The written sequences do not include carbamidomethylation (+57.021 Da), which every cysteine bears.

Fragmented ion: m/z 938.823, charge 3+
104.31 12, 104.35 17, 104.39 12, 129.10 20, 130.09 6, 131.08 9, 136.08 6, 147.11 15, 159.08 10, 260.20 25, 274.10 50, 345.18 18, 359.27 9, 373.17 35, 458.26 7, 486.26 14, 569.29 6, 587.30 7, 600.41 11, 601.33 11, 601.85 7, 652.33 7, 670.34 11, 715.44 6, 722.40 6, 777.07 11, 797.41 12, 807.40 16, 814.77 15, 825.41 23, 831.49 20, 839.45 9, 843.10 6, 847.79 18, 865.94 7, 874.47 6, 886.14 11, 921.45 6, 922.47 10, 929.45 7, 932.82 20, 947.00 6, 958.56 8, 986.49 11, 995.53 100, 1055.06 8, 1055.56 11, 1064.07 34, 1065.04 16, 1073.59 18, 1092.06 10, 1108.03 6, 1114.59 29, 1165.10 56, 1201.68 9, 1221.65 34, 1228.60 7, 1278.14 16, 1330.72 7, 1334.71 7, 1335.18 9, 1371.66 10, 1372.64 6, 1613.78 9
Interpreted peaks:
- y1-H2O, 129.10
- y1-NH3, 130.09
- a2, 131.08
- imm Y, 136.08
- y1, 147.11
- b2, 159.08
- y2, 260.20
- b3, 274.10
- a4, 345.18
- y3, 359.27
- b4, 373.17
- a5, 458.26
- b5, 486.26
- b6, 587.30
- y5, 600.41
- b7-H2O, 670.34
- y6, 715.44
- y12^2+, 722.40
- a8, 797.41
- b16^2+, 807.40
- b8, 825.41
- y14^2+, 839.45
- y23^3+, 847.79
- y24^3+, 886.14
- b9, 922.47
- prec-H2O^3+, 932.82
- y17^2+, 947.00
- y8, 958.56
- y18^2+, 995.53
- y19-H2O^2+, 1055.06
- y19-H2O^2+ isotope, 1055.56
- y19^2+, 1064.07
- y9, 1073.59
- b21^2+, 1108.03
- y20^2+, 1114.59
- y21^2+, 1165.10
- y10, 1201.68
- y22^2+, 1221.65
- b23^2+, 1228.60
- b24^2+, 1278.14
- y11, 1330.72
- b14, 1371.66
- b16, 1613.78
Best candidate: SADVLTTHPAGSYALEKDDKDQLVLK
Confidence: 0.99
PTMs: none
Monoisotopic mass: 2813.4447 Da
Explained intensity: 78%
Residues whose order the peaks leave open: S1-A2, A10-S12, Y13-A14, D19-K20, Q22-L23

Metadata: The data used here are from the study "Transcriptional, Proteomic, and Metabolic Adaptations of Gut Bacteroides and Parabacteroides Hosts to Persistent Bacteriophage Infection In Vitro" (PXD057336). Protease for the digest: trypsin. For these measurements the instrument was Orbitrap Exploris 480 and fragmentation was done by HCD.